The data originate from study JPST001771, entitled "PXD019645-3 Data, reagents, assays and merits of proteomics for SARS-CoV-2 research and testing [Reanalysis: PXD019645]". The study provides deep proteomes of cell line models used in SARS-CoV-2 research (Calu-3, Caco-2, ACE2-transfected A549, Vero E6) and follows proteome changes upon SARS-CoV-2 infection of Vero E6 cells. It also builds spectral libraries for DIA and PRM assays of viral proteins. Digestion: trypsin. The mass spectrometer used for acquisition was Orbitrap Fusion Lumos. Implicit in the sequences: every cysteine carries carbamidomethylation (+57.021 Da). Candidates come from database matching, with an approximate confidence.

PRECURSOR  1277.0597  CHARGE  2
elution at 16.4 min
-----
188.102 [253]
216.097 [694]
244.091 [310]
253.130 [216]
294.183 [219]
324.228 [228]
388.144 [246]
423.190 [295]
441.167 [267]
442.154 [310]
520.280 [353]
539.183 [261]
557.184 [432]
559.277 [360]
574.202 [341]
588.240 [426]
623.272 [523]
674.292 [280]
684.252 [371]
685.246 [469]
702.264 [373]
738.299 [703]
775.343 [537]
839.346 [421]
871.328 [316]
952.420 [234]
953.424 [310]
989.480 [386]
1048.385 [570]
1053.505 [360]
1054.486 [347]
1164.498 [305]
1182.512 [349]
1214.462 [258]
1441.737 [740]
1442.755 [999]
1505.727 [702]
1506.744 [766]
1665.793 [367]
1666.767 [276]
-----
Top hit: NTGDADQWCPLLETLTDAEM[Oxidation]EK, 0.99
Modified residues: oxidation on M20
Formula: C106H165N27O42S2
Calculated mass: 2552.1047 Da
Precursor mass error: +0.1 ppm
Intensity explained: 66%
Bond coverage: 12 of 21
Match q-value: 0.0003
Residues whose order the peaks leave open: N1-T2, G3-D4, A5-D6, P10-L12, E13-T14, A18-E19, M20-K22
Peak labels: 423.190 [y3+ +M[Oxidation]EK]; 623.272 [y5+ +AE]; 738.299 [y6+ +D]; 839.346 [y7+ +T]; 952.420 [y8+ +L]; 1182.512 [y10+ +ET]; 1505.727 [y13+ +PLL]; 1665.793 [y14+ +C]; 216.097 [b2+ +NT]; 388.144 [b4+ +GD]; 574.202 [b6+ +AD]; 702.264 [b7+ +Q]; 1048.385 [b9+ +WC]; 775.343 [y7-CH4SO+]; 989.480 [y9-CH4SO+]; 1164.498 [y10-H2O+]; 1441.737 [y13-CH4SO+]; 441.167 [b5-H2O+]; 442.154 [b5-NH3+]; 557.184 [b6-NH3+]; 684.252 [b7-H2O+]; 685.246 [b7-NH3+]; 871.328 [b8-NH3+]; 188.102 [a2+]; 244.091 [int(DQ)]; 324.228 [int(PLL)]